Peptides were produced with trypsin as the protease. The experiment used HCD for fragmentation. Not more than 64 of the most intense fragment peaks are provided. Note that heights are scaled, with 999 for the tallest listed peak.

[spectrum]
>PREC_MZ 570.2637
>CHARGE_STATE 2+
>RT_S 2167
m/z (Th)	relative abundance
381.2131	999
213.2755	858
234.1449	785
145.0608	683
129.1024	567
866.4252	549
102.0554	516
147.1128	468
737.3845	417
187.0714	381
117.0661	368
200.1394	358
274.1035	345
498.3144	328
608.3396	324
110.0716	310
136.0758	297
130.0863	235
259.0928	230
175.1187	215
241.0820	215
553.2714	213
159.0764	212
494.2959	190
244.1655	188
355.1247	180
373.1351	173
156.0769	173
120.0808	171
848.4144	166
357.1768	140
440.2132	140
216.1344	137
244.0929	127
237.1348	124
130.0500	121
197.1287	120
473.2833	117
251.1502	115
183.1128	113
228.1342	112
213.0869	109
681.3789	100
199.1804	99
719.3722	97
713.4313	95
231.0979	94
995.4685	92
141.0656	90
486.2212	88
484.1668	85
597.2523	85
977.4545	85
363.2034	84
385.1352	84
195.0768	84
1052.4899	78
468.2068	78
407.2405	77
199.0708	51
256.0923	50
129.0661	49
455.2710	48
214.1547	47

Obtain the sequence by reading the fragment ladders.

From precursor m/z 570.2637 and charge 2+, the neutral mass comes to 1138.513 Da.

Starting from water plus a proton (19.018), the y series reads from the C-terminus:
y1 147.1128: +128.0950 = K
y2 234.1449: +87.0321 = S
y3 381.2131: +147.0682 = F
y4 494.2959: +113.0828 = L/I
y5 608.3396: +114.0437 = N
y6 737.3845: +129.0449 = E
y7 866.4252: +129.0407 = E
y8 995.4685: +129.0433 = E
y9 1052.4899: +57.0214 = G
Last y ion to MH+: 87.03 = S

Reading the b ions from the N-terminus, with a proton (1.007) as the start:
b2 145.0608: +144.0535 = a gap, perhaps G + S
b3 274.1035: +129.0427 = E

Spectrum assigned to SGEEENIFSK (calc. 1138.514 Da). The ladders do not distinguish L from I.

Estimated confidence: 0.99
Fragment annotation: 102.0554 imm(E), 117.0661 a2, 120.0808 imm(F), 129.1024 y1-H2O, 130.0863 y1-NH3, 145.0608 b2, 147.1128 y1, 159.0764 int. GE-CO, 187.0714 int. GE, 200.1394 int. NI-CO, 216.1344 y2-H2O, 228.1342 int. NI, 231.0979 int. EE-CO, 234.1449 y2, 241.0820 int. EE-H2O, 244.0929 int. EN, 256.0923 b3-H2O, 259.0928 int. EE, 274.1035 b3, 355.1247 int. EEN-H2O, 357.1768 int. ENI, 363.2034 y3-H2O, 373.1351 int. EEN, 381.2131 y3, 385.1352 b4-H2O, 486.2212 int. EENI, 494.2959 y4, 608.3396 y5, 719.3722 y6-H2O, 737.3845 y6, 848.4144 y7-H2O, 866.4252 y7, 977.4545 y8-H2O, 995.4685 y8, 1052.4899 y9